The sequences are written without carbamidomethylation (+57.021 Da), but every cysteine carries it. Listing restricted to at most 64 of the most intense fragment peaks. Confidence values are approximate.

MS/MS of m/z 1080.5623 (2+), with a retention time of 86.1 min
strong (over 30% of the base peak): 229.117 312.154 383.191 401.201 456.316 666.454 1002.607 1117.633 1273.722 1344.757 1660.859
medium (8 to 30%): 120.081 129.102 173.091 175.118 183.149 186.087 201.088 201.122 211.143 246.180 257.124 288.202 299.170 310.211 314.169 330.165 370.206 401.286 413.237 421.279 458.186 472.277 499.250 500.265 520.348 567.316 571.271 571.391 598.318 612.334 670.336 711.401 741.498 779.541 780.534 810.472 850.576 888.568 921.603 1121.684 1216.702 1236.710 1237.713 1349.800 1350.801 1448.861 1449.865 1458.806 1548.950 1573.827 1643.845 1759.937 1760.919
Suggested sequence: DLTAVSN[+0.9840]NAGVDNFGLGLLLR (95%)
Molecular formula: C94H154N26O32
Calculated monoisotopic mass: 2159.1222 Da
Precursor mass error: -5.6 ppm
Intensity explained: 52%
Bond coverage: 17 of 20
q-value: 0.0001
Source protein: Succinyl-CoA:3-ketoacid coenzyme A transferase 1, mitochondrial (Oxct1, Q9D0K2)
Order not shown by the fragments: D1-L2, G15-L16, G17-L18
Fragment ions: 120.081 is F immonium; 173.091 is internal TA; 175.118 is y1; 186.087 is internal NA; 201.122 is a2; 229.117 is b2; 288.202 is y2; 312.154 is b3-H2O; 330.165 is b3; 383.191 is b4-H2O; 401.201 is b4; 401.286 is y3; 472.277 is a5; 500.265 is b5; 571.391 is y5; 741.498 is y7; 888.568 is y8; 1002.607 is y9; 1117.633 is y10; 1216.702 is y11; 1273.722 is y12; 1344.757 is y13; 1458.806 is y14; 1573.827 is y15; 1643.845 is y16-NH3; 1660.859 is y16; 1759.937 is y17

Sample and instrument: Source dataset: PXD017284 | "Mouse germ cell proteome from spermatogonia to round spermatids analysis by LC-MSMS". Sample organism: Mus musculus. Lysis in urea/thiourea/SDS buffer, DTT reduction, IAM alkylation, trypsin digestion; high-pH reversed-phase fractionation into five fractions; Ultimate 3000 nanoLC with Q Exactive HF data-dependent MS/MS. Protein digestion was performed with trypsin. Run on Q Exactive HF, fragmented with HCD.